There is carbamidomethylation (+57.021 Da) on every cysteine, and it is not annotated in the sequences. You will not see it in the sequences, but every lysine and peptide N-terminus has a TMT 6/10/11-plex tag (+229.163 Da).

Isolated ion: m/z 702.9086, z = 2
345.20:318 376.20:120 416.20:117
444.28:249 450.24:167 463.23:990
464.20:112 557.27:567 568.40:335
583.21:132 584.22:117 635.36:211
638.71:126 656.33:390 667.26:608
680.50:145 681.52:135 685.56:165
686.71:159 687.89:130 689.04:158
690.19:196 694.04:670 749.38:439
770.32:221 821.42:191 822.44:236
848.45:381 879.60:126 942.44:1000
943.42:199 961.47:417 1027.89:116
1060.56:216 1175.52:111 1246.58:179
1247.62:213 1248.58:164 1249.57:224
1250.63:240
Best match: DVLVNGDSK
Match probability: 0.99
Close rivals: none
Modified residues: only the fixed ones
Molecular formula: C55[13C]8H107N13[15N]2O20
Calculated mass: 1403.8026 Da
Bonds covered: 7 of 8
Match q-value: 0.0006
Species: Mus musculus
Precursor neutral mass: 1403.803 Da
Residues whose order the peaks leave open: G6-D7
Fragment assignments: b(1) 345.20, y(1) 376.20, a(2) 416.20, b(2) 444.28, y(2) 463.23, y(2) isotope 464.20, b(3) 557.27, y(4) 635.36, b(4) 656.33, precursor-H2O^2 694.04, y(5) 749.38, b(5) 770.32, y(6) 848.45, b(7) 942.44, b(7) isotope 943.42, y(7) 961.47, y(8) 1060.56

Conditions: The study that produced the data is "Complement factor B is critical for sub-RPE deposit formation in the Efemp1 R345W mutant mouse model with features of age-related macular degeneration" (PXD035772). Taxonomy: Mus musculus. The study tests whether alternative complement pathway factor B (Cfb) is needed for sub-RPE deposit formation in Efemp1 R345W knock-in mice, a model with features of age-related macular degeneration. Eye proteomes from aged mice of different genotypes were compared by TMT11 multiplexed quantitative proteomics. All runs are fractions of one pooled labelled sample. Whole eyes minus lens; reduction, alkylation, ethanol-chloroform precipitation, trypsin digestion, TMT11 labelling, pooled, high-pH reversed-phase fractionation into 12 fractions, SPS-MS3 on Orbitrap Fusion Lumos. Peptides were produced with trypsin as the protease. Acquired on Orbitrap Fusion Lumos with CID. MS2 resolution: low (0.5 m/z tolerance).